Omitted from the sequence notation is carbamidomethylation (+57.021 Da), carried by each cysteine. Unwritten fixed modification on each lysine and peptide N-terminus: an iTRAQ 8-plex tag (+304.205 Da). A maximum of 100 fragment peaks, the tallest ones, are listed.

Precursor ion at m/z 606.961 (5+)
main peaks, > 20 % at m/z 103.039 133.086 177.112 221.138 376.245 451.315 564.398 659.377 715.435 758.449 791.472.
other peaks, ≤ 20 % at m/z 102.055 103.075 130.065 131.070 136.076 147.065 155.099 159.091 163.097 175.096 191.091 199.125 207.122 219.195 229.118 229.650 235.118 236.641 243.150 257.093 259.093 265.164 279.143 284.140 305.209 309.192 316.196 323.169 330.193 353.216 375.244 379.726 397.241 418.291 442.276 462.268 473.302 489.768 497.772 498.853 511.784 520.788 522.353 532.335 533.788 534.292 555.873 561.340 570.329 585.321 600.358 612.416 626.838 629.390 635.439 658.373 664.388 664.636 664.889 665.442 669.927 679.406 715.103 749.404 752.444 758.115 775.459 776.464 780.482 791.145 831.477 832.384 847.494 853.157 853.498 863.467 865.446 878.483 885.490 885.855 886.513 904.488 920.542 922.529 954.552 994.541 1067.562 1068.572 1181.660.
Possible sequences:
#1 APWVEPLRGPN[+0.9840]GLDINKIK	80%
Measured neutral mass: 3029.769 Da
Matched peaks: immonium E = 102.055, immonium W = 159.091, cleaved tag = 305.209, b1 = 376.245, y1 = 451.315, b2 = 473.302, y3++ = 498.853, y4++ = 555.873, y2 = 564.398, y5++ = 612.416, b3 = 659.377, y6++ = 669.927, y14+++ = 715.435, b4 = 758.449, int DINK = 775.459, y16+++ = 791.472, y17+++ = 853.498, y18+++ = 885.855, b14++ = 904.488

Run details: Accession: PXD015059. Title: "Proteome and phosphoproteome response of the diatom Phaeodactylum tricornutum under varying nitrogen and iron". The biological source of the sample is Phaeodactylum tricornutum. The sample was digested using trypsin. For these measurements the instrument was LTQ Orbitrap Velos.